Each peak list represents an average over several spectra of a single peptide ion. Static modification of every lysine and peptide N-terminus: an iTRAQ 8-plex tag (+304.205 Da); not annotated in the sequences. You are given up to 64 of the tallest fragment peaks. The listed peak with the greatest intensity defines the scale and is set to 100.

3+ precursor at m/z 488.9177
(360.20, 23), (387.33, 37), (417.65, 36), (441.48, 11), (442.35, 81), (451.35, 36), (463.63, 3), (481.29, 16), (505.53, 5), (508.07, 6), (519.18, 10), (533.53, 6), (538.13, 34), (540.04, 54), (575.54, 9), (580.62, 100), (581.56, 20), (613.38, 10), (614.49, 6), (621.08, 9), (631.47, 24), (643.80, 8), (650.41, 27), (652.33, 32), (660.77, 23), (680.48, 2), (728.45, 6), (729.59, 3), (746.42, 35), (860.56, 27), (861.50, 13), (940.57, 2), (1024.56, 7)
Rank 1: HYNDEDVIR
Confidence in the match: 99%
PTMs: only the fixed ones; Molecular formula: C56[13C]7H97N18[15N]O21; Theoretical neutral mass: 1463.7312 Da; Bond coverage: 5 of 8; From protein: Annexin D1 (ANN1, Q9SYT0); Position in protein: 183-191; Organism: Arabidopsis thaliana; Stretches of unproven order: E5-D6, V7-R9
Ion assignments: 387.33 (y3), 631.47 (y5), 746.42 (y6), 860.56 (y7), 442.35 (b1), 360.20 (b3++), 417.65 (b4++), 540.04 (b6++), 613.38 (y5-H2O), 728.45 (y6-H2O), 729.59 (y6-H2O 13C), 861.50 (y7 13C)

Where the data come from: The sample originates from Arabidopsis thaliana. Fragmentation | CID. Fragment m/z values are accurate only to about 0.5.